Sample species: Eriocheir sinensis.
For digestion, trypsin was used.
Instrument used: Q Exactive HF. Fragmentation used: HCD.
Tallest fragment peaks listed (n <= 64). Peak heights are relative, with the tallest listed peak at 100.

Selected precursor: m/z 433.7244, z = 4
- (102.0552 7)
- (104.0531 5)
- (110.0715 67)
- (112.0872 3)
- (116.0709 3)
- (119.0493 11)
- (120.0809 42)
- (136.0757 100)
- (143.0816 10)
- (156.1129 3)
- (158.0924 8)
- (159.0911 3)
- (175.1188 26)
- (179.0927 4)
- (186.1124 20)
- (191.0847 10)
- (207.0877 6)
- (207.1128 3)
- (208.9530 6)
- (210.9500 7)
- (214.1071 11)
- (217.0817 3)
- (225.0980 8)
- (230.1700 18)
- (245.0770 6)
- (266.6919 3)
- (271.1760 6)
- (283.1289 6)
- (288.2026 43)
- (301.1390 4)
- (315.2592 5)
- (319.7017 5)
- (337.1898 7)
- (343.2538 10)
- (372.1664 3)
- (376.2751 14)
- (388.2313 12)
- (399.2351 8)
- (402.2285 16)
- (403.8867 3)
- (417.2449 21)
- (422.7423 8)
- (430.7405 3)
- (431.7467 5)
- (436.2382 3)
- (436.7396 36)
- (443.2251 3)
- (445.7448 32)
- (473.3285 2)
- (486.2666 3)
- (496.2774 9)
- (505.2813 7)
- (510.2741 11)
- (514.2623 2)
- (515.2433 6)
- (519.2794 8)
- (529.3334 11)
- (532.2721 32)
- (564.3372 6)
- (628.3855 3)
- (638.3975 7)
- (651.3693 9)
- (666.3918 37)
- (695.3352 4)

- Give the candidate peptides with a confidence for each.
  (+229.16)-IWHHSFYN(+0.98)ELR, probability 99%

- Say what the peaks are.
  102.06 imm. E | 110.07 imm. H | 112.09 imm. R-NH3 | 120.08 imm. F | 136.08 imm. Y | 158.09 y1-NH3+ | 159.09 imm. W | 175.12 y1+ | 207.09 internal HS-H2O | 217.08 internal N(+0.98)E-CO | 225.10 internal HS | 230.17 tag ion | 245.08 internal N(+0.98)E | 271.18 y2-NH3+ | 288.20 y2+ | 315.26 a1+ | 343.25 b1+ | 372.17 internal HSF | 399.24 y3-H2O+ | 402.23 b4++ | 417.24 y3+ | 436.74 b5-H2O++ | 445.74 b5++ | 510.27 b6-H2O++ | 514.26 y4-H2O+ | 515.24 y4-NH3+ | 519.28 b6++ | 529.33 b2+ | 532.27 y4+ | 638.40 a3+ | 666.39 b3+ | 695.34 y5+

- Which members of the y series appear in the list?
  y1, y2, y3, y4 and y5.